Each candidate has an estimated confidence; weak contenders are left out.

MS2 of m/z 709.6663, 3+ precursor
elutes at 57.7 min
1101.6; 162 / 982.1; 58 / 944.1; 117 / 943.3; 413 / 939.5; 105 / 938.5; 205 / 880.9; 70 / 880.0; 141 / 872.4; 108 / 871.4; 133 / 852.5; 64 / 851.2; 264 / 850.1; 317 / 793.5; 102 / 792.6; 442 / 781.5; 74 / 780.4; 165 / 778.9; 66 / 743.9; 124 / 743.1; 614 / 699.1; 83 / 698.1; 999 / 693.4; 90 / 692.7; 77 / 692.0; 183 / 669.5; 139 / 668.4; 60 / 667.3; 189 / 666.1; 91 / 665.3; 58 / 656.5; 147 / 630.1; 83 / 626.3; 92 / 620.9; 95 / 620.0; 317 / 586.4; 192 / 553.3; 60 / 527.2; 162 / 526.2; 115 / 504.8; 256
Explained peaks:
ion	m/z
y13²⁺	743.1
y14²⁺	792.6
y17²⁺	943.3
y15²⁺	850.1
y11²⁺	620.0
b9-H2O²⁺	504.8
y9	938.5
b10-H2O²⁺	586.4
y6	667.3
y7	780.4
y10	1101.6
b5-NH3	527.2
b16-H2O²⁺	880.0
y12²⁺	669.5
b8-H2O	871.4
b5-H2O	526.2
y9 M+1	939.5
b6-NH3	626.3
y7 M+1	781.5
b14-H2O²⁺	778.9
y5	553.3
y6 M+1	668.4
b18-H2O²⁺	982.1
b12-H2O²⁺	665.3
Suggested sequence: QNGEDVFVHYSAINSN[+0.9840]GFK (prob. 0.90)
Modified residues: deamidation on N16
Calculated monoisotopic mass: 2125.9705 Da
Mass error: +3.1 ppm
Bond coverage: 11 of 18
Precursor neutral mass: 2125.977 Da

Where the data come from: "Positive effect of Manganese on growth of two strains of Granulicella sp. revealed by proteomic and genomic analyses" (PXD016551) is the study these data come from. The analysed material came from Granulicella sp. Conditions of this sample: strain: 5B5; genome: CP046444; material: cells (cytosolic protein extract); time: day 4 of growth; medium: PSYL5 medium. Protein cleavage by trypsin. The spectra come from LTQ Orbitrap Velos, and fragmentation was by CID. MS2 resolution: low (0.5 m/z tolerance).